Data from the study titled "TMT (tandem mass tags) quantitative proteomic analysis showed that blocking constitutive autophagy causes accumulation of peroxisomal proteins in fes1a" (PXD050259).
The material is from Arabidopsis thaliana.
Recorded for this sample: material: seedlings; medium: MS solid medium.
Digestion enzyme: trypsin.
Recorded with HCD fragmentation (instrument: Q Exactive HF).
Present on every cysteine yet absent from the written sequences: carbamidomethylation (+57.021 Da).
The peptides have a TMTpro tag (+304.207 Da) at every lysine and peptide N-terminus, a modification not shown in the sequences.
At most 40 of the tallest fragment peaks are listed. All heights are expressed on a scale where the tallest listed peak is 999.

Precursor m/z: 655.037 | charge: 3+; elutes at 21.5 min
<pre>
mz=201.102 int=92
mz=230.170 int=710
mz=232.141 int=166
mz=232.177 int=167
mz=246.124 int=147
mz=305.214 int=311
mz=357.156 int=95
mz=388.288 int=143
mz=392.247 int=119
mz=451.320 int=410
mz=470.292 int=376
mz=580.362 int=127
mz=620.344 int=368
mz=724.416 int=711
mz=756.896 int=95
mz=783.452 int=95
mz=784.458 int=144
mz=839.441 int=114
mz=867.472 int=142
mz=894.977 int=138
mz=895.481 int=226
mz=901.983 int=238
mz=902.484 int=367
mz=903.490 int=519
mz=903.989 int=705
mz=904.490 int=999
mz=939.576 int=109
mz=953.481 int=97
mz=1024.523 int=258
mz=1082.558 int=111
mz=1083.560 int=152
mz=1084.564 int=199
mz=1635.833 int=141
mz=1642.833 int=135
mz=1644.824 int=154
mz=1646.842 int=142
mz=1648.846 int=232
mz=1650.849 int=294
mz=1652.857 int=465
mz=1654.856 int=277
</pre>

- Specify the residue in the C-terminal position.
  K, lysine.

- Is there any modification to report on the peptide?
  Modifications to report: none.

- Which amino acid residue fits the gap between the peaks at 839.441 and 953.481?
  The gap is 114.040, which matches asparagine (N), residue mass 114.043.

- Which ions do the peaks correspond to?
  451.320 (y1 +K), 580.362 (y2 +E), 724.416 (y4 +GS), 839.441 (y5 +D), 953.481 (y6 +N), 1024.523 (y7 +A), 392.247 (b1 +S), 939.576 (b3 +KD), 470.292 (b3^2+), 620.344 (b6^2+ +AND), 756.896 (b9^2+ +GSE), 305.214 (tag ion)

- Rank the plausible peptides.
  SKDANDGSEK
Confidence in the match: confident

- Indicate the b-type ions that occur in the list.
  b1, b3, b6 and b9.

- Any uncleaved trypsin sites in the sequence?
  Yes, 1; the enzyme did not cut after K2.

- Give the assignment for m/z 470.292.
  m/z 470.292 is b3^2+: the first 3 residues (SKD), charge 2+.